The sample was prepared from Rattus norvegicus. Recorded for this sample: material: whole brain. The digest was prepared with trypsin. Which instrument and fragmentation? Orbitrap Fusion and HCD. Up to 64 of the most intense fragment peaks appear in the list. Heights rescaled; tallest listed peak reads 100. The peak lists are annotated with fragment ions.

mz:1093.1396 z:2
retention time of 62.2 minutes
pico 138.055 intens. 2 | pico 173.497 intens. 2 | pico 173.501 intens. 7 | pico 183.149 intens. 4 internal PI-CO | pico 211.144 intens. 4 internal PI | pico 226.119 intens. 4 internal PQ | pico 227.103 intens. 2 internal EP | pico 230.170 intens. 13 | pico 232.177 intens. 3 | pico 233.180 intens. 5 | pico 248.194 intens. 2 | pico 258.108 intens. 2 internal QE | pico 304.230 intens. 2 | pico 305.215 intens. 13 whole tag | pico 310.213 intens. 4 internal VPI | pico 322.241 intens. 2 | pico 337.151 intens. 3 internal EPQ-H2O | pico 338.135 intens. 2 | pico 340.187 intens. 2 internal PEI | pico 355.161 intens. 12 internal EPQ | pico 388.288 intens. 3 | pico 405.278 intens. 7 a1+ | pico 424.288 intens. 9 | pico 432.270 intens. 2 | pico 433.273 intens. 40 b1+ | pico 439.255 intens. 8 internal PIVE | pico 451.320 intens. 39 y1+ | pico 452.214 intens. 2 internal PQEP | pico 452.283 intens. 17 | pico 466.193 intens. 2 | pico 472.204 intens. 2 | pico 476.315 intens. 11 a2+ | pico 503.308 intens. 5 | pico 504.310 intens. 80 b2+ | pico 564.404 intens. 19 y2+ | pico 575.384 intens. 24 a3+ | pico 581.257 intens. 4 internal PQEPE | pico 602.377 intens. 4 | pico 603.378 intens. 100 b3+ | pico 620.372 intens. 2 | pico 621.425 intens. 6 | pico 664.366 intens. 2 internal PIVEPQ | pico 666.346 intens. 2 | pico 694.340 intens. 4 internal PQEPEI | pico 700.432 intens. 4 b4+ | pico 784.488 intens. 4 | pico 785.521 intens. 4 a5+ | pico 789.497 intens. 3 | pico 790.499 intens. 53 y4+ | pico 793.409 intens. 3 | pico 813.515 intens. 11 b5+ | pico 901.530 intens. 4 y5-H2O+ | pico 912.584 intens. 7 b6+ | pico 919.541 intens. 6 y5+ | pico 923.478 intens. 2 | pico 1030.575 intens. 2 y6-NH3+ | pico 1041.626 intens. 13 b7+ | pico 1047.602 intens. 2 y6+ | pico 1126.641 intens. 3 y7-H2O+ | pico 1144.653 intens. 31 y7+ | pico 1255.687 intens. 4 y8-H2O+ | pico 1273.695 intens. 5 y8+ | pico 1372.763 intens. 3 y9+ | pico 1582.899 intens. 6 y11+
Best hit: [TMTpro]-QAVPIVEPQEPEIK[TMTpro] [0.99]
Monoisotopic mass: 2184.2651 Da; Mass error: -0.2 ppm; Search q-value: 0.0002; Protein match: Transcription factor 20 (Tcf20, A0A8I5YBI4); Position in protein: 1632-1645; Species: Rattus norvegicus; Residues whose order the peaks leave open: P11-E12